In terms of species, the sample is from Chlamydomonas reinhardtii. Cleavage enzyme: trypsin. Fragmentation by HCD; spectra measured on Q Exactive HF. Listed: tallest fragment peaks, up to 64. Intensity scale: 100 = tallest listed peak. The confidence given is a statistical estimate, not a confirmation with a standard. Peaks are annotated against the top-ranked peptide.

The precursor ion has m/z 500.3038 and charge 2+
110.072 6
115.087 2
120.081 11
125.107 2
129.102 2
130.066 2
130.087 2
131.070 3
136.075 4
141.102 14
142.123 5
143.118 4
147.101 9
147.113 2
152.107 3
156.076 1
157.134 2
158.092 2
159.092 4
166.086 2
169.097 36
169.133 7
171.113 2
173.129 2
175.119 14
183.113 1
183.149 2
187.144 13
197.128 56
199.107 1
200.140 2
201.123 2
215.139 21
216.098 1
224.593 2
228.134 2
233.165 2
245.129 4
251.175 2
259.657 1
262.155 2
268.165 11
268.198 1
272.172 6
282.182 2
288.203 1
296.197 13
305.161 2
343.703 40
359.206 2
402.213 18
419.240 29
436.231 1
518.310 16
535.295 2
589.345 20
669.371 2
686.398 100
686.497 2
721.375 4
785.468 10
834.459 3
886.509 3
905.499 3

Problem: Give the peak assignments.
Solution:
mz,ion
175.12,y1
419.24,y3
518.31,y4
259.66,y4^2
589.35,y5
686.40,y6
343.70,y6^2
785.47,y7
886.51,y8
215.14,b2
158.09,y1-NH3
305.16,y2-NH3
402.21,y3-NH3
669.37,y6-NH3
197.13,b2-H2O
296.20,b3-H2O
187.14,a2
141.10,int PA-CO
143.12,int AV-CO
169.10,int PA
171.11,int AV
173.13,int TV-CO
183.11,int TV-H2O
201.12,int TV
245.13,int PF
268.17,int VPA
120.08,immonium F

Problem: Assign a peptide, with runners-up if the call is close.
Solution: LTVPAVPFR
Confidence in the match: 99%
Could also be: none found

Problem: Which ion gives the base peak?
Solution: What appears at m/z 686.398 is y6, namely the last 6 residues (PAVPFR), charge 1+.

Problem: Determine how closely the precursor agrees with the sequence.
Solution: +1.7 ppm, based on a calculated m/z of 500.3029.

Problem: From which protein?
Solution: EF-hand domain-containing protein (CHLRE_09g399215v5, A0A2K3DEV8), residues 1117 to 1125.